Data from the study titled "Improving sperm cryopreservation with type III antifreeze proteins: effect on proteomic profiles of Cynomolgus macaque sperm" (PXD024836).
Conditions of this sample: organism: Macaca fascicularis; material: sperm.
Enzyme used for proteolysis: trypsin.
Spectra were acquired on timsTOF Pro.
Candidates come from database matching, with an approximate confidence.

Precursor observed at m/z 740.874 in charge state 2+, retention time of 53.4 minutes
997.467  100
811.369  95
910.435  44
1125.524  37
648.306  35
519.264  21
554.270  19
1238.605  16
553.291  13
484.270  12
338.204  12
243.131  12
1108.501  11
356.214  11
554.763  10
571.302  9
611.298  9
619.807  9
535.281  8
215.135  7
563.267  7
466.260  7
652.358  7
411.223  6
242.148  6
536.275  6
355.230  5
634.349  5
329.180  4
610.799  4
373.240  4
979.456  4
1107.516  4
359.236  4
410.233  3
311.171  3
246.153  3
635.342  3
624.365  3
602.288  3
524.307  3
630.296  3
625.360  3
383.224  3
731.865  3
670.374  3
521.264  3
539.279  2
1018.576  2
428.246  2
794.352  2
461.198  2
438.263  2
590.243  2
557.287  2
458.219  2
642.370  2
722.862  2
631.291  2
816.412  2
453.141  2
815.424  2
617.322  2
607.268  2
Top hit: EILQSVYEC[+57.0215]IAR (confident)
Elemental formula: C64H105N17O21S
Intensity explained: 86%
Bond coverage: 9 of 11
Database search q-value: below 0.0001
Precursor neutral mass: 1479.733 Da
Residues the ladder does not order: E1-I2, A11-R12
Fragment matches: 997.467 y8+, 811.369 y6+, 910.435 y7+, 1125.524 y9+, 648.306 y5+, 519.264 y4+, 554.270 b5-NH3+, 1238.605 y10+, 553.291 b5-H2O+, 484.270 b4+, 338.204 b3-H2O+, 243.131 b2+, 1108.501 y9-NH3+, 356.214 b3+, 571.302 b5+, 611.298 y10-NH3++, 619.807 y10++, 215.135 a2+, 563.267 y9++, 466.260 b4-H2O+, 652.358 b6-H2O+, 242.148 LQ internal, 355.230 ILQ internal, 329.180 LQS internal, 610.799 y10-H2O++, 979.456 y8-H2O+, 1107.516 y9-H2O+, 359.236 y3+, 246.153 y2+, 630.296 y5-H2O+, 731.865 precursor-H2O++, 670.374 b6+, 428.246 LQSV internal, 642.370 a6+, 816.412 b7-NH3+, 453.141 YEC[+57.0215] internal, 815.424 b7-H2O+